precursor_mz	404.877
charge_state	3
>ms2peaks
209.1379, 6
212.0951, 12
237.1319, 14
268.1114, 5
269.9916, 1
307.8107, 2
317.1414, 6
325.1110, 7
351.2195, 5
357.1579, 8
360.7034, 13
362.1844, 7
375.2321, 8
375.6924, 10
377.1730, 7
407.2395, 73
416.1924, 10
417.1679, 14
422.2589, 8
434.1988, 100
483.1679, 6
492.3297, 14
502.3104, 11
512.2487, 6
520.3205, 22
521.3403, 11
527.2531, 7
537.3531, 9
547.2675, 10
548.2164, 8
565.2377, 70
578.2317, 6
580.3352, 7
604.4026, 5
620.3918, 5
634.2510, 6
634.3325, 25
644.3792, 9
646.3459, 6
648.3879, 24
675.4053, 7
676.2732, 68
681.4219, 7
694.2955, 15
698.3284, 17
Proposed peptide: HVIGLQMGSN[Deamidated]R
Estimated probability: 95%
Lower-ranked matches: none
Mods: deamidation on N10
Molecular formula: C50H85N17O16S
Calculated monoisotopic mass: 1211.6081 Da
Backbone bonds with an ion: 6 of 10
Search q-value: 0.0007
Measured neutral mass: 1211.609 Da
Ion assignments: 434.1988: y_4 | 407.2395: b_4 | 565.2377: y_5 | 676.2732: y_6-NH3 | 648.3879: b_6 | 520.3205: b_5 | 492.3297: a_5 | 237.1319: b_2 | 417.1679: y_4-NH3 | 502.3104: b_5-H2O | 416.1924: y_4-H2O | 548.2164: y_5-NH3 | 377.1730: y_3 | 209.1379: a_2

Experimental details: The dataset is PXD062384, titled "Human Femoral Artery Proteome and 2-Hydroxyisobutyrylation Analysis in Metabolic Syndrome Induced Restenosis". The sample material stems from Homo sapiens. The peptides result from digestion with trypsin. The spectra were recorded on timsTOF Pro. Peaks come from MaxQuant's processed lists, in which most multiply charged fragments are given as 1+.